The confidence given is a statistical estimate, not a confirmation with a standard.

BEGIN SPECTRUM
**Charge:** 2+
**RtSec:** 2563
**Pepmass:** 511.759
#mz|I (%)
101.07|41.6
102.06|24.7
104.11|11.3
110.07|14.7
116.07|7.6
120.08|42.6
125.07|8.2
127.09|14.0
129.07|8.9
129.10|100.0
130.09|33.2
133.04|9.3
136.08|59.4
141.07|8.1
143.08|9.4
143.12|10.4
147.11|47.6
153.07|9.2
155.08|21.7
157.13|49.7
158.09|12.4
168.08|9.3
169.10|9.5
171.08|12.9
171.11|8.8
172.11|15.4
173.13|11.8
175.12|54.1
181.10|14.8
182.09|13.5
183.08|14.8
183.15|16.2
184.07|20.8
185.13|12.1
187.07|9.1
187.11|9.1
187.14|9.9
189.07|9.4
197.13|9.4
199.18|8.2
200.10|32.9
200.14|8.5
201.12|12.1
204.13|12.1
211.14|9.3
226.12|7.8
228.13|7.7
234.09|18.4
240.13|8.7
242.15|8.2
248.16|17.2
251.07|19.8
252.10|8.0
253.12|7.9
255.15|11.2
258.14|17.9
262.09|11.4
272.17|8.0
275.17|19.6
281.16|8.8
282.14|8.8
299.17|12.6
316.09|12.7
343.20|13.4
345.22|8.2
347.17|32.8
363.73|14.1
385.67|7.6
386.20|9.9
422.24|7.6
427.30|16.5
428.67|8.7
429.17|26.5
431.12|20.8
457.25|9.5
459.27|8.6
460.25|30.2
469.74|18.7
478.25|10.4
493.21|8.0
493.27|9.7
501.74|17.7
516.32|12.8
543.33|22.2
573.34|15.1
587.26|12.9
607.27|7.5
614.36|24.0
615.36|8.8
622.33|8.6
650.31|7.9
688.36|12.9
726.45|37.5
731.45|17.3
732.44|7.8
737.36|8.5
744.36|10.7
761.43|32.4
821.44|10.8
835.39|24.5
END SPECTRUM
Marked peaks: 120.08 imm(F); 133.04 a1; 158.09 y1-NH3; 175.12 y1; 234.09 a2; 255.15 y2-NH3; 262.09 b2; 272.17 y2; 299.17 y6-NH3++; 543.33 y5; 614.36 y6; 761.43 y7
Suggested sequence: C(cam)TFATVAPR
Confidence in the match: favoured, 65%
Alternatives: something else [outside chance, 35%]

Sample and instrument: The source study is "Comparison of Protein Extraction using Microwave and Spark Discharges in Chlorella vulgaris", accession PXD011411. Taxonomy: Chlorella vulgaris. Sample details: material: whole cells; treatment: spark discharge; extract: pellet; time: directly processed. Protease: trypsin. The fragmentation method was HCD, and the measurements were made on Q Exactive.